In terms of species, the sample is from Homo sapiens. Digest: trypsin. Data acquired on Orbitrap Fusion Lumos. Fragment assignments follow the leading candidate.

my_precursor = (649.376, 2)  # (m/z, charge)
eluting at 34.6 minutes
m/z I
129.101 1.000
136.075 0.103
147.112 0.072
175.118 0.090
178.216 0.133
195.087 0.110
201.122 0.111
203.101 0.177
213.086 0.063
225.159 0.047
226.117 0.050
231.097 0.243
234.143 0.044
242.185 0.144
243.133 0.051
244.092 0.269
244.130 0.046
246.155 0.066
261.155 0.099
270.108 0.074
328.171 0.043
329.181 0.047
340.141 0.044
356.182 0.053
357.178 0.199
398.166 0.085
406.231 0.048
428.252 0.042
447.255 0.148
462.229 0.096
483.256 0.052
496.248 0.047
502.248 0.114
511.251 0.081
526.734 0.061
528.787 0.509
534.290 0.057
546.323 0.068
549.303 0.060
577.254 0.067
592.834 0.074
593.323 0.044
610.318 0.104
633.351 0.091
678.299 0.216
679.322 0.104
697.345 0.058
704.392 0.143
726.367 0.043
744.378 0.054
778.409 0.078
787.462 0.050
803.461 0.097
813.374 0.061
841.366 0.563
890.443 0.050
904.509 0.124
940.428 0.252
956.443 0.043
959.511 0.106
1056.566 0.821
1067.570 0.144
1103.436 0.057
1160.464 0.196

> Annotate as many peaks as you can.
129.10 = y1-H2O, 147.11 = y1, 225.16 = b2-NH3, 242.19 = b2, 244.13 = y2-NH3, 261.16 = y2, 270.11 = PGD internal, 357.18 = DQL internal, 398.17 = PGDQ internal, 428.25 = QLVS internal, 447.26 = y4, 511.25 = PGDQL internal, 528.79 = y10^2, 546.32 = y5, 592.83 = y11^2, 610.32 = PGDQLV internal, 787.46 = y7, 959.51 = y9, 1056.57 = y10

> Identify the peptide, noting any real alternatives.
LKPGDQLVSVNK
Match confidence: 99%
Not ruled out: nothing close